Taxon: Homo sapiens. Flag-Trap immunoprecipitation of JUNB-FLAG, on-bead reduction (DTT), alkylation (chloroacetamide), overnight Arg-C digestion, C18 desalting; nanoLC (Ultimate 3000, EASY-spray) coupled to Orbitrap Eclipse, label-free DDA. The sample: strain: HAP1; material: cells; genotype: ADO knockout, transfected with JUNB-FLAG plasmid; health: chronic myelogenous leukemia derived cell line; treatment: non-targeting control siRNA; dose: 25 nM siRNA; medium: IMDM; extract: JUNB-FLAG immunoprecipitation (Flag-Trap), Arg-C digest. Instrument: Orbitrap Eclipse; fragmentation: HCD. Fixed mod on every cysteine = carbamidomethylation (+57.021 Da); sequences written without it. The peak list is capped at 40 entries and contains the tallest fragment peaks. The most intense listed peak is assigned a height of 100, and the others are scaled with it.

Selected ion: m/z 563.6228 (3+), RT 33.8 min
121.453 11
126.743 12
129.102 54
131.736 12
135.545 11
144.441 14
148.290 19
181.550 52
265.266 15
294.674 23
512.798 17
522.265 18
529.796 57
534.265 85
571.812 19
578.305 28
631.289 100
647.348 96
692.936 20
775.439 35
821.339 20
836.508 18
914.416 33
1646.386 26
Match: LMDRDPWKLSQSGR, fairly high, 90%
Modified residues: none | Theoretical neutral mass: 1687.8464 Da | Share of listed intensity explained: 55% | Backbone bonds with an ion: 4 of 13 | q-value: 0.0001 | Protein match: Alpha-ketoglutarate-dependent dioxygenase alkB homolog 4 (ALKBH4, Q9NXW9) | Position in protein: 91-104 | Measured neutral mass: 1687.847 Da | Order not fixed by the main ion series: L1-D5, P6-W7, S10-R14
Fragment assignments:
121.453 11 ?
126.743 12 ?
129.102 54 ?
131.736 12 ?
135.545 11 ?
144.441 14 ?
148.290 19 ?
181.550 52 ?
265.266 15 ?
294.674 23 ?
512.798 17 ?
522.265 18 ?
529.796 57 y9(2+)
534.265 85 y5
571.812 19 ?
578.305 28 b9(2+)
631.289 100 b5
647.348 96 y6
692.936 20 ?
775.439 35 y7
821.339 20 ?
836.508 18 ?
914.416 33 b7
1646.386 26 ?